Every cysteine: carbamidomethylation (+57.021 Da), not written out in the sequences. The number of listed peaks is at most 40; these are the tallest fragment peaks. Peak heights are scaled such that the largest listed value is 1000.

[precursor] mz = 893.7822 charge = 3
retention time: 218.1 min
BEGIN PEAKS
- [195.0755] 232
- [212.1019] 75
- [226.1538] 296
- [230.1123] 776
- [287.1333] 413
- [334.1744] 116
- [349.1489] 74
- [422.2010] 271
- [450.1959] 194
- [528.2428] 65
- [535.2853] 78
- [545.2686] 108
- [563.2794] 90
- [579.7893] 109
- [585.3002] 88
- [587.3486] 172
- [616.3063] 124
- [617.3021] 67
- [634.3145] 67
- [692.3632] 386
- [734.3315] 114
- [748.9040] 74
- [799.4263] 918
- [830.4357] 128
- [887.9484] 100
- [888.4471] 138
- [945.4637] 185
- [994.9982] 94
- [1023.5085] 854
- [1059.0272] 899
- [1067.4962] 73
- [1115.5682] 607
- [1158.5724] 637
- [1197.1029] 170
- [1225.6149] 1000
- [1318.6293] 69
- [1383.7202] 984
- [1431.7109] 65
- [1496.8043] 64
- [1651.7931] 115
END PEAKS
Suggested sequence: TQGYLAGVDDYIPKPFDPDELVAR, probability 99%
Mods: none
Molecular formula: C122H183N29O39
Explained intensity: 93%
Measured neutral mass: 2678.325 Da
Order taken from the database: T1-Q2, P13-K14, P15-D17, P18-D19, E20-R24
Peaks accounted for: b2-H2O = 212.1019 | internal PK = 226.1538 | b2 = 230.1123 | b3 = 287.1333 | internal GYL = 334.1744 | internal QGY = 349.1489 | a4 = 422.2010 | b4 = 450.1959 | a5 = 535.2853 | b5-H2O = 545.2686 | b5 = 563.2794 | y10^2+ = 579.7893 | internal PKPFD = 585.3002 | y5 = 587.3486 | b6-H2O = 616.3063 | b6 = 634.3145 | y12^2+ = 692.3632 | y13^2+ = 748.9040 | y7 = 799.4263 | y14^2+ = 830.4357 | y15^2+ = 887.9484 | y15^2+ isotope = 888.4471 | y16^2+ = 945.4637 | y17^2+ = 994.9982 | y18^2+ = 1023.5085 | y19^2+ = 1059.0272 | y20^2+ = 1115.5682 | y10 = 1158.5724 | y21^2+ = 1197.1029 | y22^2+ = 1225.6149 | y12 = 1383.7202 | y13 = 1496.8043

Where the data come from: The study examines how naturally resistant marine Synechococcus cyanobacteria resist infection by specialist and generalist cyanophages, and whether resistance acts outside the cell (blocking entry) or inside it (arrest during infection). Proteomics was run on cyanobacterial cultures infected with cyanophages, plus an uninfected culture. Sample conditions: organism: Synechococcus; treatment: cyanophage infection. The sample was digested using trypsin. The instrument was Q Exactive, and the fragmentation method was HCD.